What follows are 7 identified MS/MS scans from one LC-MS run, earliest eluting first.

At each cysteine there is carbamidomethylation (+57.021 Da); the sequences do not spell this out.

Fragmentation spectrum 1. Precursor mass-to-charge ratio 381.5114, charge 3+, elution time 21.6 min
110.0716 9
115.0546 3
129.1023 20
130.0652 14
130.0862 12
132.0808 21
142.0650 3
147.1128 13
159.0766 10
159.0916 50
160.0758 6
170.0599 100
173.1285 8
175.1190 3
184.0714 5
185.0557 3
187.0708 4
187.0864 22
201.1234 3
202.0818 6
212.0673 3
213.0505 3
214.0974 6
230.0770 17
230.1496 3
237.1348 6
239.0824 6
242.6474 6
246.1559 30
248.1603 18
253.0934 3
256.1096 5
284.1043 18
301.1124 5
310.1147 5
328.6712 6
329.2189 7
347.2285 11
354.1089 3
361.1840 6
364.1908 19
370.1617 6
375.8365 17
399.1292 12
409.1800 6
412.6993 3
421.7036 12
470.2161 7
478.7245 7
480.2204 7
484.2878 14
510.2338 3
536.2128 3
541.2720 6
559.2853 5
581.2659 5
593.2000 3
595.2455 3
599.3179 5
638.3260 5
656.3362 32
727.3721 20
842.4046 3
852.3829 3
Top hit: WNDAGDHVTK
ID confidence: 0.99
Formula: C49H71N15O17; Monoisotopic mass: 1141.5152 Da; Mass error: -2.5 ppm; Matched intensity: 58%; Organism: Homo sapiens
Peak annotations: immonium H (110.07); y1-H2O (129.10); y1-NH3 (130.09); y1 (147.11); internal DA-CO (159.08); immonium W (159.09); internal VT-CO (173.13); internal DA (187.07); internal VT (201.12); internal ND-CO (202.08); internal ND (230.08); y2-H2O (230.15); internal HV (237.13); y4^2 (242.65); y2 (248.16); internal DH (253.09); b2-NH3 (284.10); internal NDA (301.11); internal GDH (310.11); y6^2 (328.67); y3-H2O (329.22); y3 (347.23); y7^2 (364.19); parent-NH3^3 (375.84); b3-NH3 (399.13); internal GDHV (409.18); y8-H2O^2 (412.70); y8^2 (421.70); y9-NH3^2 (470.22); y9^2 (478.72); y4 (484.29); y5 (599.32); y6-H2O (638.33); y6 (656.34); y7 (727.37); y8 (842.40)

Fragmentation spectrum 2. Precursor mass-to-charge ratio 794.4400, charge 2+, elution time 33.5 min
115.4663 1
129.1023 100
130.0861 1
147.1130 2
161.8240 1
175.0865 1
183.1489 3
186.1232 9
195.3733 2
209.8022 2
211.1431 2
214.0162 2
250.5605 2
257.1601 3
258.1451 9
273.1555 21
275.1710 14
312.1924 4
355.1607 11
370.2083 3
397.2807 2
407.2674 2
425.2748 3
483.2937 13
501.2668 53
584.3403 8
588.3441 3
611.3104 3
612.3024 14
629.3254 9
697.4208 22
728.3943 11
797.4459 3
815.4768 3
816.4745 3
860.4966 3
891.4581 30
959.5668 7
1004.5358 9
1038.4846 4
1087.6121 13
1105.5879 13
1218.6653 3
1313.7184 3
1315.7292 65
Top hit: SGKPLTIYVQPEQK
ID confidence: 0.99
Formula: C72H118N18O22; Monoisotopic mass: 1586.8668 Da; Mass error: -0.9 ppm; Matched intensity: 94%; Organism: Homo sapiens
Peak annotations: y1-H2O (129.10); y1-NH3 (130.09); y1 (147.11); internal PL-CO (183.15); internal GK (186.12); internal PL (211.14); y2-H2O (257.16); y2-NH3 (258.15); b3 (273.16); y2 (275.17); internal PLT (312.19); internal QPE (355.16); b4 (370.21); internal PLTI (425.27); b5 (483.29); y4 (501.27); b6 (584.34); y5-H2O (611.31); y5-NH3 (612.30); y5 (629.33); b7 (697.42); y6 (728.39); b8 (860.50); y7 (891.46); b9 (959.57); y8 (1004.54); b10 (1087.61); y9 (1105.59); y10 (1218.67); b12 (1313.72); y11 (1315.73)

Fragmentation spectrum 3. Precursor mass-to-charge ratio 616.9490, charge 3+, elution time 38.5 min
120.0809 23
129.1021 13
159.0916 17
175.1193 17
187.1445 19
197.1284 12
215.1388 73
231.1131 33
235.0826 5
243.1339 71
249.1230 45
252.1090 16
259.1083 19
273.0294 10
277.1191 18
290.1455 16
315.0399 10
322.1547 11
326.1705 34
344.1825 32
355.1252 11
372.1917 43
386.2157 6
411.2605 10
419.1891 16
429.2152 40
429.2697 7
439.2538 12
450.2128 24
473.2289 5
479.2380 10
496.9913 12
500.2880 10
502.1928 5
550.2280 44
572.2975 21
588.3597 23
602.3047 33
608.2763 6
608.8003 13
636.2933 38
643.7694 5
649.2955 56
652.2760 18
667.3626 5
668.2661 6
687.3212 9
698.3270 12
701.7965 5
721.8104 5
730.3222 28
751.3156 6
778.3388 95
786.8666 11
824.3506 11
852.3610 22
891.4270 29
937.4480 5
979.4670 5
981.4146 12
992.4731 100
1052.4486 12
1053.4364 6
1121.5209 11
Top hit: EFLGVNHAETDWQM(ox)R
ID confidence: 0.99
Formula: C80H117N23O26S; Monoisotopic mass: 1847.8261 Da; Mass error: -0.5 ppm; Matched intensity: 35%; Organism: Homo sapiens
Peak annotations: immonium F (120.08); immonium W (159.09); y1 (175.12); a2 (249.12); b2-H2O (259.11); b2 (277.12); y2 (322.15); b3-H2O (372.19); y3-CH4SO (386.22); b4-H2O (429.22); y3 (450.21); y4-CH4SO (572.30); y4 (636.29); y10-NH3^2 (643.77); y10^2 (652.28); y5-CH4SO (687.32); y12-CH4SO^2 (698.33); y12-NH3^2 (721.81); y12^2 (730.32); y5 (751.32); y13^2 (786.87); y6 (852.36); b9-H2O (979.47); y7 (981.41); y8 (1052.45)

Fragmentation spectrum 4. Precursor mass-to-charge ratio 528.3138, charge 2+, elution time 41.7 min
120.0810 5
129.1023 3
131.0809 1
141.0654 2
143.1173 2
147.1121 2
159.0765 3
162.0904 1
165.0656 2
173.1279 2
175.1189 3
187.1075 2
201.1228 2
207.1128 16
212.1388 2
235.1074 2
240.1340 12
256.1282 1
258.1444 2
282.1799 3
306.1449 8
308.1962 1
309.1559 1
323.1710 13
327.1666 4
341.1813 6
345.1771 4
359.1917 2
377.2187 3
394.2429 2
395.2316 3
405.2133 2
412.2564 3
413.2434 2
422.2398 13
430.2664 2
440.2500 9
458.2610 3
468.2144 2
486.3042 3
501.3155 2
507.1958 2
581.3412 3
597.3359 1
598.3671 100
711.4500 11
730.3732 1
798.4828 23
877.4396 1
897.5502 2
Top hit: GTVSLPVNLR
ID confidence: 0.99
Formula: C46H82N14O14; Monoisotopic mass: 1054.6135 Da; Mass error: -0.4 ppm; Matched intensity: 64%; Organism: Homo sapiens
Peak annotations: a2 (131.08); b2-H2O (141.07); b2 (159.08); internal TV-CO (173.13); y1 (175.12); internal VS (187.11); internal TV (201.12); b3-H2O (240.13); b3 (258.14); b4-H2O (327.17); b4 (345.18); a5 (430.27); b5-H2O (440.25); b5 (458.26); y4 (501.32); y5-NH3 (581.34); y5 (598.37); y6 (711.45); y7 (798.48); y8 (897.55)

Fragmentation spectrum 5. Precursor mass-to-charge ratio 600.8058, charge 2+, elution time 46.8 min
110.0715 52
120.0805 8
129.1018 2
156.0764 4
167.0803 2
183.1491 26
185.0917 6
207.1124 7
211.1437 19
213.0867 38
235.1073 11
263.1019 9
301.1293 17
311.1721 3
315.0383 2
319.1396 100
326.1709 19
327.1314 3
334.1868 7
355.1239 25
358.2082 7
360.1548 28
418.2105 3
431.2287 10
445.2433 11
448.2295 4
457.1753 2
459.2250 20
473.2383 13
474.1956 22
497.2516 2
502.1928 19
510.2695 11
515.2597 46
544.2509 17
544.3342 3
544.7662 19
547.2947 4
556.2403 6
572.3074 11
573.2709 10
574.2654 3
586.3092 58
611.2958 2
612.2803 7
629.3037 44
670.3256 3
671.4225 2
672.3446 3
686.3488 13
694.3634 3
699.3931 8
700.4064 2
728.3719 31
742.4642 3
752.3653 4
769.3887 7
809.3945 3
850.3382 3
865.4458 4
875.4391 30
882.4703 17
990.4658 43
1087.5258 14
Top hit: LPDFVNPVHY
ID confidence: 0.99
Formula: C58H81N13O15; Monoisotopic mass: 1199.5975 Da; Mass error: -0.4 ppm; Matched intensity: 71%; Organism: Homo sapiens
Peak annotations: immonium H (110.07); immonium F (120.08); a2 (183.15); internal PD-CO (185.09); b2 (211.14); internal PD (213.09); internal DF-CO (235.11); internal DF (263.10); y2-H2O (301.13); internal VNP (311.17); y2 (319.14); b3 (326.17); internal PVH (334.19); internal PDF (360.15); y3 (418.21); a4 (445.24); internal NPVH (448.23); internal PDFV (459.23); b4 (473.24); y4-H2O (497.25); b9^2 (510.27); y4 (515.26); b5 (572.31); y5-NH3 (612.28); y5 (629.30); b6 (686.35); y6 (728.37); b8-NH3 (865.45); y7 (875.44); b8 (882.47); y8 (990.47); y9 (1087.53)

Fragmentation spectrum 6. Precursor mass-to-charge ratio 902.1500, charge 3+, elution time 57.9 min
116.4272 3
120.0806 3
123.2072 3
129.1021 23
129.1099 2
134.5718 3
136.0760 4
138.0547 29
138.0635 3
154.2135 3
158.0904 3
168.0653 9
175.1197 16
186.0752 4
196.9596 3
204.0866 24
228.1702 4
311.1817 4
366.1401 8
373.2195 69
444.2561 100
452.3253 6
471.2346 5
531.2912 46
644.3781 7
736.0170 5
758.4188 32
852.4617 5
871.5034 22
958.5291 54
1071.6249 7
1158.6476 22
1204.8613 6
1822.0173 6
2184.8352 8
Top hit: VKPLLEEDTYTGTVSISINLSAPTR
ID confidence: 0.90
Formula: C119H198N30O41; Monoisotopic mass: 2703.4331 Da; Mass error: -1.8 ppm; Matched intensity: 71%; Organism: Homo sapiens
Peak annotations: immonium Y (136.08); y1-NH3 (158.09); y1 (175.12); b2 (228.17); y3 (373.22); y4 (444.26); internal KPLL (452.33); y5 (531.29); y6 (644.38); y7 (758.42); y8 (871.50); y9 (958.53); y10 (1071.62); y11 (1158.65)

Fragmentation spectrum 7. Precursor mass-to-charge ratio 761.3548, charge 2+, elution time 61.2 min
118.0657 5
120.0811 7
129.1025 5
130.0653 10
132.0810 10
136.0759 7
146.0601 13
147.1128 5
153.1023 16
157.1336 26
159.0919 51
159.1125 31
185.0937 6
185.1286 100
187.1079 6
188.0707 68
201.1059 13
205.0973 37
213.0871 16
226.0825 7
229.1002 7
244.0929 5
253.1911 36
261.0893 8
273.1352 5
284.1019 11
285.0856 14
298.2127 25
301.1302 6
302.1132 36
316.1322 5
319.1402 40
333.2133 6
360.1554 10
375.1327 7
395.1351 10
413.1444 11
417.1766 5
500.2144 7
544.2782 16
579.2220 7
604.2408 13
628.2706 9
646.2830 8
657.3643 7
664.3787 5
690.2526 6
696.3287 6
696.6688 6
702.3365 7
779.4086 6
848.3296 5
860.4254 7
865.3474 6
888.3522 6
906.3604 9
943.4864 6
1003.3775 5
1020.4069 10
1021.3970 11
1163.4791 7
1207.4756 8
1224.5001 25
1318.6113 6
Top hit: IAIPDFGTGAMENW
ID confidence: 0.90
Formula: C69H100N16O21S; Monoisotopic mass: 1520.6970 Da; Mass error: -1.3 ppm; Matched intensity: 51%; Organism: Homo sapiens
Peak annotations: immonium F (120.08); a2 (157.13); immonium W (159.09); internal PD-CO (185.09); b2 (185.13); y1 (205.10); internal PD (213.09); internal EN-H2O (226.08); internal EN (244.09); internal ME (261.09); b3 (298.21); y2-H2O (301.13); y2-NH3 (302.11); y2 (319.14); internal PDF (360.16); internal MEN (375.13); internal PDFG (417.18); y4 (579.22); b6 (657.36); y6-NH3 (690.25); y8-NH3 (848.33); y8 (865.35); b10 (943.49); y11-NH3 (1207.48); y11 (1224.50)

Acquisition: Source organism: Homo sapiens. Fragmentation = HCD.